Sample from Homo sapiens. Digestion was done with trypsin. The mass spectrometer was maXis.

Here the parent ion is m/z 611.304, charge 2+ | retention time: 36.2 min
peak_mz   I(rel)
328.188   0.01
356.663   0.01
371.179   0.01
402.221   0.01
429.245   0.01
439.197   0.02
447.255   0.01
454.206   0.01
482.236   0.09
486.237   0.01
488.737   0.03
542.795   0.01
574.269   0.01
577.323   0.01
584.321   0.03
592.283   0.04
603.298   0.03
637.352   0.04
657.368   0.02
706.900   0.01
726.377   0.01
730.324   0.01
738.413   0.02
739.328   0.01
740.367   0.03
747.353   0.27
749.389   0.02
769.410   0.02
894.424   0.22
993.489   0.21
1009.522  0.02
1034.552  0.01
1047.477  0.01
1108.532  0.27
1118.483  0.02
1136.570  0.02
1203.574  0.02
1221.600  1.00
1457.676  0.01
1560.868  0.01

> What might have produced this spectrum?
{"IDVFHQYSGR": 0.99}

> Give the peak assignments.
{"precursor": 1221.600, "y9": 1108.532, "y6": 747.353, "y7": 894.424, "y8": 993.489, "y4": 482.236, "y5-H2O": 592.283, "y8-NH3 2+": 488.737, "b6": 740.367, "y7-NH3 2+": 439.197, "y6-NH3": 730.324, "b3": 328.188, "b9": 1047.477}

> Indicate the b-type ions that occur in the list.
b3, b6 and b9.

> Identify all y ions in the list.
y4, y6, y7, y8 and y9.